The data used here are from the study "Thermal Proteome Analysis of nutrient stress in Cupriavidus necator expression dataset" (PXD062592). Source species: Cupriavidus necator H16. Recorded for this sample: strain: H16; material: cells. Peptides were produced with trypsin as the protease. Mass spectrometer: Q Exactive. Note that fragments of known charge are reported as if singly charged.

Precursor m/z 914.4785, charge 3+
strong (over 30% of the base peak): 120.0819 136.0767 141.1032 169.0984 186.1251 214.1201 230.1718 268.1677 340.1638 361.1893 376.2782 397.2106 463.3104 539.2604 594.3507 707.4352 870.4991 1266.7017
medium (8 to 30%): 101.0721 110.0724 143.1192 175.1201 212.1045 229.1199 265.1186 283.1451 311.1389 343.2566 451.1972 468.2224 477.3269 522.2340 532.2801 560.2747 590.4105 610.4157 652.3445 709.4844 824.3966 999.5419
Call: NVFYTGAAPNQQAIPAVEYLMSK(tmt)
Probability: 90%
Modified residues: a TMT 6/10/11-plex tag on K23
Molecular formula: C122[13C]4H194N29[15N]O36S
Calculated mass: 2740.4097 Da
Precursor error: +1.4 ppm
Bond coverage: 10 of 22
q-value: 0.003
Precursor neutral mass: 2740.414 Da
Stretches of unproven order: N1-V2, Y4-A8, P9-I14, P15-V17
What each peak is:
- 101.0721: immonium Q
- 120.0819: immonium F
- 136.0767: immonium Y
- 141.1032: internal AP-CO
- 169.0984: internal AP
- 186.1251: a2
- 212.1045: internal PN
- 214.1201: b2
- 229.1199: internal VE
- 230.1718: intact tag
- 265.1186: internal YT
- 268.1677: internal PAV
- 283.1451: internal FY-CO
- 311.1389: internal FY
- 340.1638: internal PNQ
- 361.1893: b3
- 376.2782: y1
- 397.2106: internal PAVE
- 463.3104: y2
- 468.2224: internal PNQQ
- 539.2604: internal PNQQA
- 560.2747: internal PAVEY
- 594.3507: y3
- 652.3445: internal PNQQAI
- 707.4352: y4
- 824.3966: b8
- 870.4991: y5
- 999.5419: y6
- 1266.7017: y9